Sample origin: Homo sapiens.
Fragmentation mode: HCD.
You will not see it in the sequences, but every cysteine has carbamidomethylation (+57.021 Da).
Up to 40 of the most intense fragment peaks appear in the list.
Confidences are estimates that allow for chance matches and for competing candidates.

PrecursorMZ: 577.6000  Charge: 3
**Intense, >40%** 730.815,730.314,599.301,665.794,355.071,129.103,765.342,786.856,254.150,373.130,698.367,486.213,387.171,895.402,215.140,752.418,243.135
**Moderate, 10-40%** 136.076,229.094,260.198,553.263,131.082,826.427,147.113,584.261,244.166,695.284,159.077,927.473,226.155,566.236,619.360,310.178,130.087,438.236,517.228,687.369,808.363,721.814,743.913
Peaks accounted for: y1 147.11, y2 310.18, y3 438.24, y4 553.26, y6 765.34, y9^2 584.26, y10^2 665.79, y11^2 730.31, y12^2 786.86, b2 159.08, y1-H2O 129.10, y1-NH3 130.09, b3-H2O 254.15, a2 131.08, a3 244.17, imm(Y) 136.08, y11^2 iso1 730.82
Putative IDs:
1. GTIEYMRDPDDQYK: 90%
Modifications: none | Elemental formula: C74H111N19O27S | Precursor error: +9.5 ppm | Share of listed intensity explained: 48% | From protein: U6 snRNA-associated Sm-like protein LSm7 (LSM7, Q9UK45) | Organism: Homo sapiens | Precursor neutral mass: 1729.778 Da | Stretches of unproven order: G1-T2, M6-D8, P9-D10